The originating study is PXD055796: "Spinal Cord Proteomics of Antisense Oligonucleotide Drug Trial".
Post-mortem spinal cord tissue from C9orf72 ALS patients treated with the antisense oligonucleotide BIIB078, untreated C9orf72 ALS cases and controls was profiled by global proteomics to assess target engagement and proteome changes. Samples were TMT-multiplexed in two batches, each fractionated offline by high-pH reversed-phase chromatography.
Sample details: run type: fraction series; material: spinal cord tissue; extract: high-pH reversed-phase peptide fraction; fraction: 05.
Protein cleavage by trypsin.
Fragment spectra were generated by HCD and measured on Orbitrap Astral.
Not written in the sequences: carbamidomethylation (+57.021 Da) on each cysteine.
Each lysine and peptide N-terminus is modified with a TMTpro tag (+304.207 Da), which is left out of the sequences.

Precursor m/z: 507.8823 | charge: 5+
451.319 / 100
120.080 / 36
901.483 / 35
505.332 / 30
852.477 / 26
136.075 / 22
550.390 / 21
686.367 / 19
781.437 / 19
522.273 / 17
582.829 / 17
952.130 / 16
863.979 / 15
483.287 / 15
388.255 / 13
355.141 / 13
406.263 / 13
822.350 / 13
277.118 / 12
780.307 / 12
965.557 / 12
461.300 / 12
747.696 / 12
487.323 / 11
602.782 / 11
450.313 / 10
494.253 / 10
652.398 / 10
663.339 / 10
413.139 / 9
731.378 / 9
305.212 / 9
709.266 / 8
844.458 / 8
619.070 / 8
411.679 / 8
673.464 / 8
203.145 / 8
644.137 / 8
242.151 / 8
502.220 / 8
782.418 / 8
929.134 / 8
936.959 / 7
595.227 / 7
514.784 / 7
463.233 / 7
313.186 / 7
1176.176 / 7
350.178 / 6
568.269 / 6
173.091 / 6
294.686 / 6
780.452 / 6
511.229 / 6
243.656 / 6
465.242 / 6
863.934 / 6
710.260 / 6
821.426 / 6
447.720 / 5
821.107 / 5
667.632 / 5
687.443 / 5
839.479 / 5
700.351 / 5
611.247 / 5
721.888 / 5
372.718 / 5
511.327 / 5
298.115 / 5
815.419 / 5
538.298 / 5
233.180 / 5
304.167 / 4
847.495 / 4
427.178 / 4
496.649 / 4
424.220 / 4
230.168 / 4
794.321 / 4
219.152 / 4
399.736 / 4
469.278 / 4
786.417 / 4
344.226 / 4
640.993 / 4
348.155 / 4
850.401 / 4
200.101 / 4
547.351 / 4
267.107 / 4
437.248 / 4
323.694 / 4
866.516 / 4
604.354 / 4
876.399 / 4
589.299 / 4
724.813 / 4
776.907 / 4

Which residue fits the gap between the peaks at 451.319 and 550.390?
Taking the difference yields 99.071, in agreement with valine (V), residue mass 99.068.

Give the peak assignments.
120.080 [F immonium]; 305.212 [whole tag]; 313.186 [int(ALQ)]; 348.155 [int(FEA)]; 406.263 [b1]; 451.319 [y1]; 487.323 [b2-H2O]; 505.332 [b2]; 550.390 [y2]; 595.227 [int(PACHE)]; 652.398 [b3]; 686.367 [y9++]; 709.266 [int(PACHEN)]; 721.888 [y10++]; 776.907 [y11-H2O++]; 781.437 [b4]; 815.419 [b12++]; 852.477 [b5]; 936.959 [b14++]; 965.557 [b6]

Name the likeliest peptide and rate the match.
1) TVFEALQAPACHENLVK: 99%

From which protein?
AP-2 complex subunit alpha-2 (AP2A2, O94973), residues 481 to 497.

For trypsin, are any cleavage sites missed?
The peptide contains none.